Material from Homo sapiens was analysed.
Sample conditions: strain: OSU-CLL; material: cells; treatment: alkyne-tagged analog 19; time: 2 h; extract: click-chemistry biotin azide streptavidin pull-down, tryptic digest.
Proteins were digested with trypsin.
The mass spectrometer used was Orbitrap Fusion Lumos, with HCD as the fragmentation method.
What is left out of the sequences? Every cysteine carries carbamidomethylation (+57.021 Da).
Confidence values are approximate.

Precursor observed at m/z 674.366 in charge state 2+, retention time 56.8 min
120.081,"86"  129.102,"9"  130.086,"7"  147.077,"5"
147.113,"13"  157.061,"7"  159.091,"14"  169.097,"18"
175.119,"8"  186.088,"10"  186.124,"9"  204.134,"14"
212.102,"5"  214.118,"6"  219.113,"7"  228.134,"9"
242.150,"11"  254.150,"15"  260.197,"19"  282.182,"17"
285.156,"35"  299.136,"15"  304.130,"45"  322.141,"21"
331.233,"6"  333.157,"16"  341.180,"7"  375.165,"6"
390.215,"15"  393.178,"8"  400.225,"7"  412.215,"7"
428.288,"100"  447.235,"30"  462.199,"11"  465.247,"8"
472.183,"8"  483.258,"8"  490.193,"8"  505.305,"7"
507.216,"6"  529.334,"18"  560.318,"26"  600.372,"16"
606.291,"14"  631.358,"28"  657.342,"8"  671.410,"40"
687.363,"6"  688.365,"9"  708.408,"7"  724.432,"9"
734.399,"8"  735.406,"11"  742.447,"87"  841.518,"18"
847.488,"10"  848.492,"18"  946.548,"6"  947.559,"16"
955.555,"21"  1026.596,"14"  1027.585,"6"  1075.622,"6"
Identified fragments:
147.113	y1
260.197	y2
331.233	y3
428.288	y4
529.334	y5
600.372	y6
671.410	y7
742.447	y8
841.518	y9
955.555	y10
1026.596	y11
322.141	b3
393.178	b4
507.216	b5
606.291	b6
129.102	y1-H2O
130.086	y1-NH3
724.432	y8-H2O
157.061	b2-H2O
304.130	b3-H2O
375.165	b4-H2O
490.193	b5-NH3
147.077	a2
169.097	internal PA
186.088	internal AN
186.124	internal NV-CO
214.118	internal NV
219.113	internal FA
242.150	internal VAA
282.182	internal PAI
285.156	internal ANV
333.157	internal FAN
341.180	internal AATP
120.081	imm F
Top hit: SSFANVAAATPAIK
Confidence in the match: confident, 99%
Mods: none; Share of listed intensity explained: 68%; Bond coverage: 11 of 13; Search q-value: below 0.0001; Protein match: Death-inducer obliterator 1 (DIDO1, Q9BTC0); Protein positions: 571-584; Observed mass: 1346.717 Da; Residues the ladder does not order: S1-F3